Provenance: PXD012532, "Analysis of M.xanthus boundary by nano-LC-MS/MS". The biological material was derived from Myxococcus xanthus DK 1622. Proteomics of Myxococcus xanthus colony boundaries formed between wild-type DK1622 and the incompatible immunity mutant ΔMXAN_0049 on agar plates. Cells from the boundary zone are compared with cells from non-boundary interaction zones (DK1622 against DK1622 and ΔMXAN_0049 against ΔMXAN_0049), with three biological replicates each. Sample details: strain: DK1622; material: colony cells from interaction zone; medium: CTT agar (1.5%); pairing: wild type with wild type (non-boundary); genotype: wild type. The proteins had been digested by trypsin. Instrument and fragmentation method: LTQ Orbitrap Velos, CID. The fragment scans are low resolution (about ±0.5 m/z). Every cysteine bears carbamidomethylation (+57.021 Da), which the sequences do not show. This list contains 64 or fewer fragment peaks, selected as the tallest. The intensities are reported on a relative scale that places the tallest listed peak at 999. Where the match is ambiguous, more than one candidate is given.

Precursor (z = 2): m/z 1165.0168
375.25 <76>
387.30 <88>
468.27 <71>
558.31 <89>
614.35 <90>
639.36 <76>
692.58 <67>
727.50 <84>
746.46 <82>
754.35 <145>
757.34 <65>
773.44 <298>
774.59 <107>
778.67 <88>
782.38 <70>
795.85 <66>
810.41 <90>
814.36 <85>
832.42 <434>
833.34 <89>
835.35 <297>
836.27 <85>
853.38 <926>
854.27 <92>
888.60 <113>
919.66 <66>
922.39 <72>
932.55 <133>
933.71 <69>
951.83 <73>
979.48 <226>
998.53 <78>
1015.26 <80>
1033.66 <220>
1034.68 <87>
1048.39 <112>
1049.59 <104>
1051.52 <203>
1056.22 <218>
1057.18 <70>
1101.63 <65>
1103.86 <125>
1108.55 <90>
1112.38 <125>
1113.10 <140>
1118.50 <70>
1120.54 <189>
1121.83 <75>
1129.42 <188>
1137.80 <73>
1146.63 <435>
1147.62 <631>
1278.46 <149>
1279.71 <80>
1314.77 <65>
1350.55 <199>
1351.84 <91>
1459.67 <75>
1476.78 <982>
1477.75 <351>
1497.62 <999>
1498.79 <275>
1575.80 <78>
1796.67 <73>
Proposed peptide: VEGHTDDVPTGGGQFPSNWELS
Confidence: highly likely, 90%
PTMs: none | Elemental formula: C101H145N27O37 | Precursor error: -4.5 ppm | Backbone bonds with an ion: 8 of 21 | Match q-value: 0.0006 | Protein's organism: Myxococcus xanthus | Measured neutral mass: 2328.019 Da | Termini: one end was not made by the enzyme
Annotation: b6 639.36; b7 754.35; y7-18 814.36; y7 832.42; y7 M+1 833.34; b8-18 835.35; b8-18 M+1 836.27; b8 853.38; b8 M+1 854.27; a9 922.39; b9-18 932.55; b9-18 M+1 933.71; y8 979.48; b10 1051.52; b20^2 1056.22; b11 1108.55; y10-18 1146.63; b12-18 or y10-17 1147.62; y12 1278.46; b14 1350.55; y14-17 1459.67; y14 1476.78; y14 M+1 1477.75; b15 1497.62; b15 M+1 1498.79; y15 1575.80